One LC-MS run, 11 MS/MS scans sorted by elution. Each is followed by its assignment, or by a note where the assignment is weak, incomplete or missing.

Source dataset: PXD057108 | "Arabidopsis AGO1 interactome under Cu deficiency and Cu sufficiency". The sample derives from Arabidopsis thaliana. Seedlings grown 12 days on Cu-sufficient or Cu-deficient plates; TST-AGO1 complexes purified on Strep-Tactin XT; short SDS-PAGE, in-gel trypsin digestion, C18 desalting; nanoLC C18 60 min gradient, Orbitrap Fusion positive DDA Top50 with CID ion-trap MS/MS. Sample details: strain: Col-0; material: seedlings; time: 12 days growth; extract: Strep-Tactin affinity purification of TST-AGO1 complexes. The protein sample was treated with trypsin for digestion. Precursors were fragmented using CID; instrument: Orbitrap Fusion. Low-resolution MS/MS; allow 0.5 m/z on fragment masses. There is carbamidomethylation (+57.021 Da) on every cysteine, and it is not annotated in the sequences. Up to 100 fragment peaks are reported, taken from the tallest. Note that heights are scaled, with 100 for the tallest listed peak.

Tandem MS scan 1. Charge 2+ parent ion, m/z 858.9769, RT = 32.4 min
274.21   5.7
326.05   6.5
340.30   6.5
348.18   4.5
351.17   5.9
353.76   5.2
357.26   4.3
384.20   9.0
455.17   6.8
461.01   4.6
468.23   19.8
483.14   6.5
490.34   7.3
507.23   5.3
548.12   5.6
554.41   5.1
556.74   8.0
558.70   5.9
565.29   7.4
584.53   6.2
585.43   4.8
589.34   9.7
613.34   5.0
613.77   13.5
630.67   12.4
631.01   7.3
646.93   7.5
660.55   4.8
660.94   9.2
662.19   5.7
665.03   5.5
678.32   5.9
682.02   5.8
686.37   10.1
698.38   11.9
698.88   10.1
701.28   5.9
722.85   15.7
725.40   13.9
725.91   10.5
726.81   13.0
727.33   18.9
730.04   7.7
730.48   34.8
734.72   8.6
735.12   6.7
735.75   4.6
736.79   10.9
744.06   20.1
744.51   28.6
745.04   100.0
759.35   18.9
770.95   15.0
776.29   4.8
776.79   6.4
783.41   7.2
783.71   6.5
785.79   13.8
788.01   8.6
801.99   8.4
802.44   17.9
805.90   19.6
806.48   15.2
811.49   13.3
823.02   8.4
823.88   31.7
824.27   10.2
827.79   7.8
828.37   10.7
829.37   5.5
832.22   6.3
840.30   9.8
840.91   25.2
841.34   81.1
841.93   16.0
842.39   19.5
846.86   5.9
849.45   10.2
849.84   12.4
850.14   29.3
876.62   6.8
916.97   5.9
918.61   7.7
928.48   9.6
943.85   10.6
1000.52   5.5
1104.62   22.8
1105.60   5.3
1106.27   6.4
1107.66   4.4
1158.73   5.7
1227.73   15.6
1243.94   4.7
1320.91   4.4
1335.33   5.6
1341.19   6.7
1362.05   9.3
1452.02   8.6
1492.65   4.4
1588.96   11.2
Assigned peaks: 490.34 y4; 589.34 y5 +V; 918.61 y8 +ELS; 1104.62 y10 +GE; 730.48 y13 2+ +VQK; 357.26 b3 +EKV; 613.34 b5 +QK; 928.48 b8 +GEE; 1227.73 b11 +LSV; 340.30 b3-NH3; 468.23 b4-NH3; 850.14 prec-H2O 2+; 1105.60 y10 isotope
Sequence: EKVQKGEELSVIETK
Match probability: 99%
Elemental formula: C74H129N19O27
Intensity explained: 15%
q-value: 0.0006
Taxon: Arabidopsis thaliana

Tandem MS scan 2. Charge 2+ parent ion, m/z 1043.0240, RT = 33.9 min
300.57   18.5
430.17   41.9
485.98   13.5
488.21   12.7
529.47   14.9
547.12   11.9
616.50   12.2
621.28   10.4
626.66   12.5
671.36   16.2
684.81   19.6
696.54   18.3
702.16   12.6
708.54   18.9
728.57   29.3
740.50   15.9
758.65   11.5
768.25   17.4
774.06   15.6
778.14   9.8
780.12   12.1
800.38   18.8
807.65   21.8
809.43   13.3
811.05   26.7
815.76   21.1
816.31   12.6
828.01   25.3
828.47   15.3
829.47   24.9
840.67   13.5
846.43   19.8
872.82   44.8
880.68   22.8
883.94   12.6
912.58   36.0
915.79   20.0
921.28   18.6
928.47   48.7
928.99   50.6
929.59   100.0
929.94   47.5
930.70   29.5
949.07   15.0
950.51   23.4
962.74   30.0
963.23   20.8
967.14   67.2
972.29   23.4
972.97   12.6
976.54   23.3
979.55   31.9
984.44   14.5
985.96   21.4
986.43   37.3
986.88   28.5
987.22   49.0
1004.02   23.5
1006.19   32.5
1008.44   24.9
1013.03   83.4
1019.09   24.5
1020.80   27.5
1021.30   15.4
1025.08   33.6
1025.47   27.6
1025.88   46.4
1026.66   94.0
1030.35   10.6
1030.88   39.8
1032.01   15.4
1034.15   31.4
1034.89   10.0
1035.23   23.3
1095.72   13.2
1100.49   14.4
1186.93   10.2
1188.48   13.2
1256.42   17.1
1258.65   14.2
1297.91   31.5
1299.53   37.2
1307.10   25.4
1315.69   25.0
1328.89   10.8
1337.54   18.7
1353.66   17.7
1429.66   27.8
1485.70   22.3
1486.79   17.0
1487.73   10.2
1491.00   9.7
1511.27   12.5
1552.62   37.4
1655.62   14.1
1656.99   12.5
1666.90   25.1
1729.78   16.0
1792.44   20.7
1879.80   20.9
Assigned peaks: 430.17 y4; 758.65 y8; 815.76 y9 +G; 929.59 y10 +N; 1030.88 y11 +T; 1485.70 y16; 828.47 b8; 740.50 y8-H2O; 800.38 a8 or y17 2+; 1034.15 prec-H2O 2+; 1032.01 y11 isotope; 1486.79 y16 isotope
Sequence: KLDENGNGLNTNGGGTIGPTR
Match probability: 90%
Elemental formula: C84H141N29O33
Intensity explained: 14%
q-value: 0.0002
Taxon: Arabidopsis thaliana

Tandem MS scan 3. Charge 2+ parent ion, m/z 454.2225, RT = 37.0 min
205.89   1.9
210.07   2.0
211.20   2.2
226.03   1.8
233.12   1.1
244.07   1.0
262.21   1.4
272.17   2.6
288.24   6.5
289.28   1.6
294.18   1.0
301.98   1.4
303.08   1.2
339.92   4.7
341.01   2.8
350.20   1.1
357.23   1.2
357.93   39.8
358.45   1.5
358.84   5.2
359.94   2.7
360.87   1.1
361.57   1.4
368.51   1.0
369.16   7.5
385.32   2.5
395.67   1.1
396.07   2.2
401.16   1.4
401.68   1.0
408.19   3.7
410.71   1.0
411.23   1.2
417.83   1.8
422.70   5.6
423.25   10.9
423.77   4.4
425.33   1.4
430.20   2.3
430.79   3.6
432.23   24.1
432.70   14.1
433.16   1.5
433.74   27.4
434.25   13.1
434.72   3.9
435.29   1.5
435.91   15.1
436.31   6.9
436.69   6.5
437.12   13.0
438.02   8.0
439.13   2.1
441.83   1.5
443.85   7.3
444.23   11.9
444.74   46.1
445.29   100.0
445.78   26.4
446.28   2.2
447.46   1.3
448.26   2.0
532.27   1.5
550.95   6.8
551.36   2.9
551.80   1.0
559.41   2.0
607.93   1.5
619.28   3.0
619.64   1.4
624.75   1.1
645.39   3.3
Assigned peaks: 444.74 prec-H2O 2+
Sequence: SNSSSRNR
Match probability: 90%
Elemental formula: C32H58N16O15
Intensity explained: 9%
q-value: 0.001

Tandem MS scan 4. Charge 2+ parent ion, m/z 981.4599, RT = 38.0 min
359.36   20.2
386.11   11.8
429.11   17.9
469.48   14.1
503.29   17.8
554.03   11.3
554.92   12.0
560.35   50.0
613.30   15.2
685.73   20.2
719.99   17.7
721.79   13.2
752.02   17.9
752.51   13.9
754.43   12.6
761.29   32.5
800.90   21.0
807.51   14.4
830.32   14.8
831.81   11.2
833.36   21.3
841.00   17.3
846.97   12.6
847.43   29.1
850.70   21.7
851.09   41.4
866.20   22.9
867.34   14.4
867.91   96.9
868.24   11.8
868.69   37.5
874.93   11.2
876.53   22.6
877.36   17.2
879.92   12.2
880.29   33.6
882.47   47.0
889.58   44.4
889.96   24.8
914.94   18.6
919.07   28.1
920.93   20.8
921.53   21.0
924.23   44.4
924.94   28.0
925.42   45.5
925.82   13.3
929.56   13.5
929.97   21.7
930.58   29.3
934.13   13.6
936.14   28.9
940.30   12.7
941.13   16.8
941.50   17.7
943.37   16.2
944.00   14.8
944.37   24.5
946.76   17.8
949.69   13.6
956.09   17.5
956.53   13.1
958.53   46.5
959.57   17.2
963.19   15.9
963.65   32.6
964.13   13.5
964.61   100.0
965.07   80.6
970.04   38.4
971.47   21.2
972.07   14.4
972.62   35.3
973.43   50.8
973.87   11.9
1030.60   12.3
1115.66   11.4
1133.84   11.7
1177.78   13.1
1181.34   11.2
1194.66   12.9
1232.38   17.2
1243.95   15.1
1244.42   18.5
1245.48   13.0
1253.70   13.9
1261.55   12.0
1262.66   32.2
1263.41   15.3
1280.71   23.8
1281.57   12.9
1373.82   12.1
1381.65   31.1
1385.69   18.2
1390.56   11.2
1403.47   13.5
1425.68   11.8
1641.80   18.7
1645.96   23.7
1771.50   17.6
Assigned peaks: 761.29 y7; 876.53 y8 +D; 1261.55 y11 +QEQ; 752.02 y13 2+ +LK; 958.53 b8; 941.50 b8-NH3; 972.62 prec-H2O 2+; 973.43 prec-NH3 2+; 959.57 b8 isotope
Sequence: SQEDLKQEQDSIEDAAR
Match probability: 90%
Elemental formula: C78H128N24O35
Intensity explained: 11%
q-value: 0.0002

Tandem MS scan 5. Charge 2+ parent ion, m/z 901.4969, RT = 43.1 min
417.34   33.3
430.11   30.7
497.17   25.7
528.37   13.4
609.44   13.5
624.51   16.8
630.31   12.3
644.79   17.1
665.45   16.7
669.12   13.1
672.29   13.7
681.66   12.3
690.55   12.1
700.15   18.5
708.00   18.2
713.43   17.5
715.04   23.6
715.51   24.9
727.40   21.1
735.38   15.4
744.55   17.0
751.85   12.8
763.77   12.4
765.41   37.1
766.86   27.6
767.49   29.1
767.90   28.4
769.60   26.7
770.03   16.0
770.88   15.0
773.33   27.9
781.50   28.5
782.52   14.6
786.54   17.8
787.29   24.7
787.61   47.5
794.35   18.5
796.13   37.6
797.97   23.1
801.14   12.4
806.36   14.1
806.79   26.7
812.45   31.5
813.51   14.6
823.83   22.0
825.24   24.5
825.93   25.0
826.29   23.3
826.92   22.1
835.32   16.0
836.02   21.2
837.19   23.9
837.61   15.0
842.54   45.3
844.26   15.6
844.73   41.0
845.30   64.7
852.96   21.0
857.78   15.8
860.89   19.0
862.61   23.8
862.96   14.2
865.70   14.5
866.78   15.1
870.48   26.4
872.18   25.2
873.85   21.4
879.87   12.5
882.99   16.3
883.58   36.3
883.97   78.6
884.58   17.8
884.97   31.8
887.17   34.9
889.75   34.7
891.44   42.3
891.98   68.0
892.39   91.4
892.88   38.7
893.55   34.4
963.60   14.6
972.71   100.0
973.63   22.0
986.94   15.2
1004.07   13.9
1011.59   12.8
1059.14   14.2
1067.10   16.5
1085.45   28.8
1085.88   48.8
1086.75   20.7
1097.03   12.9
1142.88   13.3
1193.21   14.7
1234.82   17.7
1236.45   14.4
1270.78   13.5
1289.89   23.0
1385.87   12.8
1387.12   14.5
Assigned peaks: 417.34 y3 +NKR; 844.73 y7; 972.71 y9 +AG; 1085.88 y10 +L; 787.29 y15 2+; 1142.88 b13; 1270.78 b14 +K; 1385.87 b15 +D; 812.45 b9-H2O; 1011.59 b12-H2O; 883.58 b10-H2O or y8-H2O; 892.39 prec-H2O 2+; 813.51 b9-H2O isotope; 973.63 y9 isotope; 1086.75 y10 isotope
Sequence: GTASASEILAGALKDNKR
Match probability: 95%
Elemental formula: C75H132N24O27
Intensity explained: 21%
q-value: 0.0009

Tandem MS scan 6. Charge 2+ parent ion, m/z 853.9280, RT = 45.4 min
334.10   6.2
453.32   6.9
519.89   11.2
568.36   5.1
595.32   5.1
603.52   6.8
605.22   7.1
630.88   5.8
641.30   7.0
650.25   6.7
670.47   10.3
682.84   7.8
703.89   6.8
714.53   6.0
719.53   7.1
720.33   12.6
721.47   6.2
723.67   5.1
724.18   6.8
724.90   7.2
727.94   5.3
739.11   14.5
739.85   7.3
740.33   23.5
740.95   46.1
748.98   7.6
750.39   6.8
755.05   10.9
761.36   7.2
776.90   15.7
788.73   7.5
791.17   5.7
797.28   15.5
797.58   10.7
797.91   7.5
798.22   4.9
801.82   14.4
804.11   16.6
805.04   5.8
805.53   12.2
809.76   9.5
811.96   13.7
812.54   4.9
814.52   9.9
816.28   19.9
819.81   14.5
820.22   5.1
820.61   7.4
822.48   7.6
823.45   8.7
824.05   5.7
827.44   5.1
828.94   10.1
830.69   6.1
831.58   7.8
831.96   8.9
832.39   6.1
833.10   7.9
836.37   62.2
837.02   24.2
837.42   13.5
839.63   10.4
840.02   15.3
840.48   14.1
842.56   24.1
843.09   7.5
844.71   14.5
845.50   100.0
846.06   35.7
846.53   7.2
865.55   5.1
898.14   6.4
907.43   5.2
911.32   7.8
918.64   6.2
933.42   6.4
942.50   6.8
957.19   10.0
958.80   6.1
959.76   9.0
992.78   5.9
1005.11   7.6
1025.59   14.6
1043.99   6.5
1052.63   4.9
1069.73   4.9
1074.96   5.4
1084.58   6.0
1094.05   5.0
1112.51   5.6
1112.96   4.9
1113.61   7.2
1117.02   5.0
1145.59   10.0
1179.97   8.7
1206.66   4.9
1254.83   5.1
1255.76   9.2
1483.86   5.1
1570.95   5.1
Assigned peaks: 1025.59 y8; 1112.51 y9 +S; 453.32 b4; 595.32 b6 +AA; 827.44 b8-H2O
Sequence: HSEVAASYIETQMIK
Match probability: 90%
Elemental formula: C74H119N19O25S
Intensity explained: 3%
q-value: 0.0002

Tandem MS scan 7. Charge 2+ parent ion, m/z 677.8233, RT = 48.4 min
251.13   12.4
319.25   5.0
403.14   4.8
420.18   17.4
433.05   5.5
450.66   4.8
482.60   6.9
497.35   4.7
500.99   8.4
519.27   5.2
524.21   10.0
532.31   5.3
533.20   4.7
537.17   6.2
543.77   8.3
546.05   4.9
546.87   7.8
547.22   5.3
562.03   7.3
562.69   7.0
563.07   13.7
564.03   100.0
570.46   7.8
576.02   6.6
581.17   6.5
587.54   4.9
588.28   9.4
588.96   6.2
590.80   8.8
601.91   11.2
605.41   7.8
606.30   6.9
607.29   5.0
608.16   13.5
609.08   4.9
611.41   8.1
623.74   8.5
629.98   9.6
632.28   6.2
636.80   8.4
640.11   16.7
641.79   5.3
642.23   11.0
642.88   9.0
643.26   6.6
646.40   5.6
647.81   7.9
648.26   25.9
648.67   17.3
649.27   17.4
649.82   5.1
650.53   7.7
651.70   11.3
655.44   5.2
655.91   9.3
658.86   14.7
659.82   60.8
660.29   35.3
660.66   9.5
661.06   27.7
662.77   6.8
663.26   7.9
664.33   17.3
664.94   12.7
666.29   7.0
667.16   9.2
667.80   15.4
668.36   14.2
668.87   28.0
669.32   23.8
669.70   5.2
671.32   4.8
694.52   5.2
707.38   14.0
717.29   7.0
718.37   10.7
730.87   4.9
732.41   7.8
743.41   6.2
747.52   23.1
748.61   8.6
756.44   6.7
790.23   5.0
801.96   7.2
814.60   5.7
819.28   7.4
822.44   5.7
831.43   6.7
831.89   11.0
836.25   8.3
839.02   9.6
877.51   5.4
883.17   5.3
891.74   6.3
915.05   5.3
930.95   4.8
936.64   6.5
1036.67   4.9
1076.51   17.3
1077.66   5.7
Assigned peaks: 319.25 y3 +GSR; 420.18 y4 +T; 648.26 y6 +DI; 747.52 y7 +V; 1076.51 y10 +EEA; 537.17 b4; 608.16 b5 +A; 707.38 b6 +V; 822.44 b7 +D; 403.14 y4-NH3; 519.27 b4-H2O; 251.13 a2; 668.87 prec-H2O 2+; 609.08 b5 isotope; 748.61 y7 isotope; 1077.66 y10 isotope
Sequence: FMEEAVDITGSR
Match probability: 99%
Elemental formula: C57H91N15O21S
Intensity explained: 18%
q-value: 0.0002

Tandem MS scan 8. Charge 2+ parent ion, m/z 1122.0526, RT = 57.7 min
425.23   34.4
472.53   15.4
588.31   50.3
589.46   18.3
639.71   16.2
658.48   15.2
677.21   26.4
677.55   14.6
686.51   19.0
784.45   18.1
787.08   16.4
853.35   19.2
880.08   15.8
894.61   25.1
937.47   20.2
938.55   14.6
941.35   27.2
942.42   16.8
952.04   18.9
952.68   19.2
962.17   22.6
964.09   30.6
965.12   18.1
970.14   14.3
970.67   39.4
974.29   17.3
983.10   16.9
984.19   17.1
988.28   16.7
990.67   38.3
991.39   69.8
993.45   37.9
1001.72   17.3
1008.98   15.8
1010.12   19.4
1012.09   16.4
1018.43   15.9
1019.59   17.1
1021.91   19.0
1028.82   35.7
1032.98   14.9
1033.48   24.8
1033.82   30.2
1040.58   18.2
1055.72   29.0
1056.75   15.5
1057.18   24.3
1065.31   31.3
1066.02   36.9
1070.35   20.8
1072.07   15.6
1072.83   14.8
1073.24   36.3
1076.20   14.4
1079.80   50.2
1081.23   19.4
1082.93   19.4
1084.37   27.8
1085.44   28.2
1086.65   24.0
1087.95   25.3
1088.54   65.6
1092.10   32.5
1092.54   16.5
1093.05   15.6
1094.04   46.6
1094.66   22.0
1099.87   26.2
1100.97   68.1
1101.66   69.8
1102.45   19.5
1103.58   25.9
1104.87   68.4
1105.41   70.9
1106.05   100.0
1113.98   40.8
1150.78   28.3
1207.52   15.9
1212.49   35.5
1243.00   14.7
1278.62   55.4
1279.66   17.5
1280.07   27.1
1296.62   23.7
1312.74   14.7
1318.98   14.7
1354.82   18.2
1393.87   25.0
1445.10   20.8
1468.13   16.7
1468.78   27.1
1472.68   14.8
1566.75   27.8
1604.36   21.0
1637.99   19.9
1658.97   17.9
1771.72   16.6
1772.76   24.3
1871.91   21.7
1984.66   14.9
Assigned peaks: 472.53 y4; 853.35 y7 +HED; 952.68 y8 +V; 1278.62 y11 +PND; 1566.75 y14 +SSN; 1637.99 y15 +A; 1008.98 y18 2+ +DTY; 1066.02 y19 2+ +L; 677.21 b6; 1771.72 b16; 425.23 b4-H2O; 588.31 b5-H2O; 937.47 a9; 1113.98 prec-NH3 2+; 589.46 b5-H2O isotope; 1279.66 y11 isotope
Sequence: (+42.01)-ALDTYASSNPNDVHEDVLLK
Match probability: 90%
Elemental formula: C97H151N25O36
Intensity explained: 16%
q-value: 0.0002

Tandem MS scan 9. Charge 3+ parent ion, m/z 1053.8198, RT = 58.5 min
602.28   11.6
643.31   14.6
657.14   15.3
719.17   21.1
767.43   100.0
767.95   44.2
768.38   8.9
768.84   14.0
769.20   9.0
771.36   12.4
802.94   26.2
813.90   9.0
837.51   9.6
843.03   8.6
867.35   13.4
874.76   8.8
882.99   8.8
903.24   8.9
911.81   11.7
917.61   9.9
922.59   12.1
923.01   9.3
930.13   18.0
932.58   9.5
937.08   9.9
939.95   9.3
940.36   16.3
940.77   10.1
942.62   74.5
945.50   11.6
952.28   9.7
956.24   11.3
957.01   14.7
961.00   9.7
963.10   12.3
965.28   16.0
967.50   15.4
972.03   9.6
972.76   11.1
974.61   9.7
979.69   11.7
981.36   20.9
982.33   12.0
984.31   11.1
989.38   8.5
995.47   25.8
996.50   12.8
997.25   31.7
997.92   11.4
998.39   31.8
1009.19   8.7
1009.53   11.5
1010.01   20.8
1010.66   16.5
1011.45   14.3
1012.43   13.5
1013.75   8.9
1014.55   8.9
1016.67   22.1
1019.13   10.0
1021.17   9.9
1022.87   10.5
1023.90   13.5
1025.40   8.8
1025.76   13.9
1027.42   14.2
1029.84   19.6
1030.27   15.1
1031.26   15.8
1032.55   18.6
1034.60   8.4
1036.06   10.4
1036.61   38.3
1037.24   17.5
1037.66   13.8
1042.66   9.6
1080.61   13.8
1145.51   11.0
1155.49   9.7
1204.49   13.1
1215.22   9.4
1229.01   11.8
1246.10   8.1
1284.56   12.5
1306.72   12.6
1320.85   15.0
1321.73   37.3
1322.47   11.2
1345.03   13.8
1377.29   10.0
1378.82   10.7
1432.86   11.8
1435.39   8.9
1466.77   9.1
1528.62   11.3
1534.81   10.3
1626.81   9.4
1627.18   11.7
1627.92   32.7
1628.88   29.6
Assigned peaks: 719.17 y16 2+; 767.43 y17 2+ +P; 802.94 y18 2+ +A; 961.00 y21 2+ +TSQ; 940.36 b8; 1626.81 b15; 1080.61 b22 2+
Sequence: AIYDQYGEEGLTSQAPPPGAGGGFSDGGASFR
Match probability: 60%
Other contenders: anything else (prob. 40%)

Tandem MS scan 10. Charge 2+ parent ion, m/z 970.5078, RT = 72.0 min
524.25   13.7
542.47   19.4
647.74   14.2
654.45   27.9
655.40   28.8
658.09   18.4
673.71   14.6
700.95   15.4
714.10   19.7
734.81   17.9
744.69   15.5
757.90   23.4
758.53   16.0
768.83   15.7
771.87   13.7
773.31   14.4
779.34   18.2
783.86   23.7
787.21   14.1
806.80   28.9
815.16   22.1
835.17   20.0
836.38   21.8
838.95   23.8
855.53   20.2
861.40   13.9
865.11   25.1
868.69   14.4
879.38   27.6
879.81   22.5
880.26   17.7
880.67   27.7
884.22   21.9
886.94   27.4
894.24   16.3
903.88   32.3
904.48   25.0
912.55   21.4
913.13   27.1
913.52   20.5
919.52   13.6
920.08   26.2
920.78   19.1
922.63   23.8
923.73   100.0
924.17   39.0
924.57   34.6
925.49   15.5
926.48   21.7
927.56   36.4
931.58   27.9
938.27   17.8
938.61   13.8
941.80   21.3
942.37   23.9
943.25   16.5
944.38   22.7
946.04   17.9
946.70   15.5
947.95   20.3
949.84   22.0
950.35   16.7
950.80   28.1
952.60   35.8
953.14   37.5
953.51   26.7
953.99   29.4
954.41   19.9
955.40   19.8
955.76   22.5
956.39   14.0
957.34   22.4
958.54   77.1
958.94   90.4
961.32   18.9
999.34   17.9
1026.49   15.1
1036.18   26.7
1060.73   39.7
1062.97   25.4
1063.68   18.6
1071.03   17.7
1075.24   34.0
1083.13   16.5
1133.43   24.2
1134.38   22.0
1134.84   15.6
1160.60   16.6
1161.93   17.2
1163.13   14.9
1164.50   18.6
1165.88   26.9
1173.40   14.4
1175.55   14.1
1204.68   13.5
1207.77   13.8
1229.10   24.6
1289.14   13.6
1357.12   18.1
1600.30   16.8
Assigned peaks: 654.45 y5; 880.67 y7 +LI; 1060.73 b10
Sequence: (-17.03)-QSSLGEFSQLLISEYKK
Match probability: 85%
Other contenders: anything else (prob. 15%)
Elemental formula: C88H138N20O29
Intensity explained: 4%
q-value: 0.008
Taxon: Arabidopsis thaliana

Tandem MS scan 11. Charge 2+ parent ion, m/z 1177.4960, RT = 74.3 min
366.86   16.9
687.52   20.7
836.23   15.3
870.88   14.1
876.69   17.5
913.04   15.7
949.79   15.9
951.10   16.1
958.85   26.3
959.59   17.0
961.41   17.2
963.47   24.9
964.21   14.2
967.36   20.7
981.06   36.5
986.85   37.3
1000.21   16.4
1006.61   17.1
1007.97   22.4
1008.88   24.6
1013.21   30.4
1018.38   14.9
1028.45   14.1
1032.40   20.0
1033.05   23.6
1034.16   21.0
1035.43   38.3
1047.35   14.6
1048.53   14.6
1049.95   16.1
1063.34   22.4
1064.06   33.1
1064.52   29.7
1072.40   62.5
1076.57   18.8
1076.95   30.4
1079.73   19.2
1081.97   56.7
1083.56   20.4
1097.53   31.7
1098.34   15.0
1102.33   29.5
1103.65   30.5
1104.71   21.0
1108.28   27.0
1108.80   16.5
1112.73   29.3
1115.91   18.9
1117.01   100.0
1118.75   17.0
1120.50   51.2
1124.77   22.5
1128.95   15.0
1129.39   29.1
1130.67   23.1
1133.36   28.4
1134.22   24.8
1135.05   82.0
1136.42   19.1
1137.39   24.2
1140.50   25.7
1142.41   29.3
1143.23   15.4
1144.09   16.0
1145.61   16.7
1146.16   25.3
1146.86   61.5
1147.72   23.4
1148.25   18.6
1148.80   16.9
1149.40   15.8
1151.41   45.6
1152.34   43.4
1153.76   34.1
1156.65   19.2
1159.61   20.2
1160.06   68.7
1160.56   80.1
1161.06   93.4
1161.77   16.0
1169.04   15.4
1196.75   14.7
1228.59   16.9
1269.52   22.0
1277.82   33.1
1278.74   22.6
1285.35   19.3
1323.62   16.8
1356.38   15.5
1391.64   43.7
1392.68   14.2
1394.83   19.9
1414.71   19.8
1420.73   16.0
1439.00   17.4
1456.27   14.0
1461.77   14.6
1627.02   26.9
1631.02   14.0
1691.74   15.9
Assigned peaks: 963.47 y8; 1277.82 b13; 1391.64 b14 +N; 1032.40 b11-NH3; 1278.74 b13 isotope; 1392.68 b14 isotope
Sequence: AAVEEGGSSFNDLNSFMEEFSS
Match probability: 60%
Other contenders: anything else (prob. 40%)